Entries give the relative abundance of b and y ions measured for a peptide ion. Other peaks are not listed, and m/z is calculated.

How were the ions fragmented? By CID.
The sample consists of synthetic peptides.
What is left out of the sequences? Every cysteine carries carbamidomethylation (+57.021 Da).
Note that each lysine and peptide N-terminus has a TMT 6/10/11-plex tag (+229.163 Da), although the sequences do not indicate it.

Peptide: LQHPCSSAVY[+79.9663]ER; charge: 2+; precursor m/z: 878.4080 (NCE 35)
304.162 = 4% [y2];
343.254 = 29% [b1];
446.184 = 2% [y7++];
471.313 = 66% [b2];
476.747 = 4% [b6++];
520.263 = 3% [b7++];
526.199 = 4% [y8++];
547.191 = 22% [y3];
555.782 = 10% [b8++];
574.726 = 5% [y9++];
605.316 = 14% [b9++];
608.372 = 96% [b3];
643.255 = 8% [y10++];
646.260 = 14% [y4];
705.424 = 6% [b4];
707.284 = 3% [y11++];
717.297 = 19% [y5];
726.831 = 6% [b10++];
791.352 = 25% [b11++];
804.329 = 26% [y6];
865.455 = 10% [b5];
891.361 = 18% [y7];
952.487 = 6% [b6];
1039.519 = 7% [b7];
1051.391 = 23% [y8];
1110.556 = 7% [b8];
1148.444 = 100% [y9];
1209.625 = 20% [b9];
1285.503 = 19% [y10];
1413.562 = 2% [y11];
1452.654 = 5% [b10];
1581.697 = 17% [b11]

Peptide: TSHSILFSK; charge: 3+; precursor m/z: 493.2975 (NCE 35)
278.158 = 7% [b3++];
305.692 = 3% [y3++];
321.674 = 41% [b4++];
362.234 = 2% [y4++];
376.276 = 22% [y1];
378.216 = 68% [b5++];
418.250 = 2% [b2];
434.758 = 100% [b6++];
462.292 = 4% [y6++];
463.308 = 69% [y2];
508.292 = 18% [b7++];
551.808 = 15% [b8++];
555.309 = 9% [b3];
610.376 = 94% [y3];
642.341 = 7% [b4];
723.460 = 42% [y4];
755.425 = 7% [b5];
836.544 = 2% [y5];
868.509 = 2% [b6]

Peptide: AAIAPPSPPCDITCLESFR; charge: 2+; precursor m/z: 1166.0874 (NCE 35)
372.244 = 15% [b2];
409.219 = 3% [y3];
485.328 = 33% [b3];
538.262 = 1% [y4];
556.366 = 58% [b4];
651.346 = 1% [y5];
653.418 = 3% [b5];
747.839 = 9% [y12++];
791.355 = 1% [y13++];
811.377 = 2% [y6];
837.503 = 11% [b7];
888.408 = 49% [y15++];
912.424 = 4% [y7];
923.927 = 1% [y16++];
1025.508 = 16% [y8];
1140.535 = 1% [y9];
1300.566 = 1% [y10];
1306.666 = 5% [b11];
1397.619 = 4% [y11];
1419.750 = 1% [b12];
1494.672 = 30% [y12];
1520.798 = 1% [b13];
1581.704 = 11% [y13];
1678.756 = 14% [y14];
1680.829 = 1% [b14];
1775.809 = 100% [y15];
1793.913 = 2% [b15];
1846.846 = 23% [y16];
1922.955 = 3% [b16];
1959.930 = 2% [y17]

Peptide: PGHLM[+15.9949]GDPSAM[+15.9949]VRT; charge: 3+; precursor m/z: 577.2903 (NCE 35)
261.639 = 12% [y4++];
317.697 = 20% [b4++];
375.235 = 2% [y3];
384.244 = 6% [b2];
389.200 = 22% [y7++];
391.215 = 30% [b5++];
419.726 = 10% [b6++];
477.239 = 100% [b7++];
521.303 = 42% [b3];
522.270 = 18% [y4];
525.766 = 2% [b8++];
548.742 = 4% [y10++];
569.282 = 2% [b9++];
593.308 = 6% [y5];
605.284 = 8% [y11++];
634.387 = 14% [b4];
678.318 = 4% [b11++];
680.340 = 6% [y6];
777.392 = 90% [y7];
892.419 = 2% [y8];
949.441 = 12% [y9];
953.471 = 10% [b7];
1096.476 = 2% [y10]

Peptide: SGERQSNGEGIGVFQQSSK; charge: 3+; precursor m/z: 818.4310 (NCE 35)
275.674 = 4% [y3++];
317.202 = 2% [b1];
330.187 = 4% [b4++];
374.224 = 2% [b2];
376.276 = 15% [y1];
394.217 = 2% [b5++];
403.732 = 2% [y5++];
463.308 = 21% [y2];
494.754 = 6% [b7++];
503.266 = 13% [b3];
523.265 = 4% [b8++];
550.340 = 55% [y3];
587.786 = 36% [b9++];
611.853 = 2% [y9++];
616.297 = 36% [b10++];
640.364 = 2% [y10++];
659.367 = 21% [b4];
672.839 = 36% [b11++];
678.398 = 45% [y4];
701.350 = 100% [b12++];
733.396 = 4% [y12++];
750.884 = 79% [b13++];
787.426 = 9% [b5];
790.418 = 28% [y13++];
806.457 = 32% [y5];
824.418 = 13% [b14++];
833.934 = 4% [y14++];
874.458 = 13% [b6];
888.447 = 64% [b15++];
897.963 = 2% [y15++];
952.477 = 53% [b16++];
953.525 = 60% [y6];
976.013 = 21% [y16++];
988.501 = 9% [b7];
995.993 = 9% [b17++];
1039.509 = 9% [b18++];
1040.535 = 2% [y17++];
1045.522 = 2% [b8];
1052.594 = 6% [y7];
1069.045 = 11% [y18++];
1109.615 = 26% [y8];
1174.565 = 11% [b9];
1222.699 = 2% [y9];
1231.586 = 6% [b10];
1279.721 = 21% [y10];
1344.671 = 11% [b11];
1401.692 = 4% [b12];
1500.760 = 9% [b13];
1647.829 = 4% [b14]

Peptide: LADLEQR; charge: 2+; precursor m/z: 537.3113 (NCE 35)
175.119 = 7% [y1];
303.178 = 77% [y2];
343.254 = 14% [b1];
414.291 = 9% [b2];
432.220 = 4% [y3];
529.318 = 80% [b3];
545.304 = 93% [y4];
642.402 = 25% [b4];
660.331 = 5% [y5];
731.368 = 18% [y6];
771.445 = 100% [b5];
899.504 = 14% [b6]

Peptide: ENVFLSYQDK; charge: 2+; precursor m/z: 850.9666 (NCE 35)
359.213 = 21% [b1];
376.276 = 99% [y1];
473.256 = 41% [b2];
491.303 = 17% [y2];
572.324 = 52% [b3];
619.361 = 21% [y3];
719.393 = 6% [b4];
782.425 = 33% [y4];
832.477 = 53% [b5];
869.457 = 68% [y5];
919.509 = 26% [b6];
982.541 = 45% [y6];
1082.572 = 9% [b7];
1129.609 = 65% [y7];
1210.631 = 16% [b8];
1228.677 = 17% [y8];
1325.657 = 100% [b9];
1342.720 = 24% [y9]

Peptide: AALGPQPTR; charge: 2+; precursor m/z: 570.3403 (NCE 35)
175.119 = 8% [y1];
276.167 = 1% [y2];
301.207 = 27% [b1];
372.244 = 43% [b2];
373.219 = 21% [y3];
485.328 = 49% [b3];
501.278 = 3% [y4];
542.350 = 50% [b4];
598.331 = 20% [y5];
639.403 = 7% [b5];
655.352 = 53% [y6];
767.461 = 100% [b6];
768.436 = 70% [y7];
839.473 = 42% [y8];
965.562 = 20% [b8]

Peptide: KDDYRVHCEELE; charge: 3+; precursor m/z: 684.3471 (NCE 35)
261.145 = 4% [y2];
294.218 = 4% [b1++];
351.731 = 54% [b2++];
408.663 = 8% [y6++];
409.245 = 85% [b3++];
458.197 = 8% [y7++];
568.827 = 19% [b5++];
587.428 = 4% [b1];
618.361 = 27% [b6++];
702.455 = 12% [b2];
766.906 = 4% [b8++];
816.319 = 8% [y6];
817.482 = 54% [b3];
831.427 = 19% [b9++];
895.948 = 100% [b10++];
952.490 = 15% [b11++];
1234.552 = 35% [y9];
1235.715 = 19% [b6];
1349.579 = 12% [y10]

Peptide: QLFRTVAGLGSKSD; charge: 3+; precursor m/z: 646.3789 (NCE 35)
221.077 = 1% [y2];
358.229 = 8% [b1];
387.745 = 8% [b4++];
418.240 = 2% [y6++];
438.269 = 4% [b5++];
446.750 = 1% [y7++];
471.313 = 13% [b2];
482.269 = 1% [y8++];
487.803 = 7% [b6++];
523.321 = 13% [b7++];
531.803 = 1% [y9++];
551.832 = 13% [b8++];
578.335 = 5% [y3];
582.327 = 3% [y10++];
608.374 = 39% [b9++];
618.381 = 18% [b3];
636.885 = 6% [b10++];
660.378 = 2% [y11++];
665.367 = 8% [y4];
680.401 = 4% [b11++];
722.388 = 27% [y5];
733.912 = 6% [y12++];
774.482 = 2% [b4];
790.454 = 24% [y13++];
835.472 = 6% [y6];
859.030 = 4% [b12++];
875.530 = 3% [b5];
892.494 = 100% [y7];
963.531 = 9% [y8];
974.598 = 2% [b6];
1045.636 = 3% [b7];
1062.599 = 5% [y9];
1102.657 = 2% [b8];
1163.647 = 3% [y10];
1215.741 = 3% [b9]

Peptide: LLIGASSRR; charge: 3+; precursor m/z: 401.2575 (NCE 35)
175.119 = 33% [y1];
209.630 = 4% [y3++];
253.146 = 12% [y4++];
288.664 = 10% [y5++];
317.175 = 21% [y6++];
331.220 = 4% [y2];
343.254 = 19% [b1];
373.717 = 11% [y7++];
418.252 = 8% [y3];
430.259 = 19% [y8++];
456.338 = 100% [b2];
505.284 = 20% [y4];
514.327 = 77% [b8++];
569.422 = 25% [b3];
576.321 = 3% [y5];
626.444 = 45% [b4];
633.343 = 12% [y6];
697.481 = 13% [b5];
746.427 = 2% [y7];
784.513 = 4% [b6];
871.545 = 2% [b7]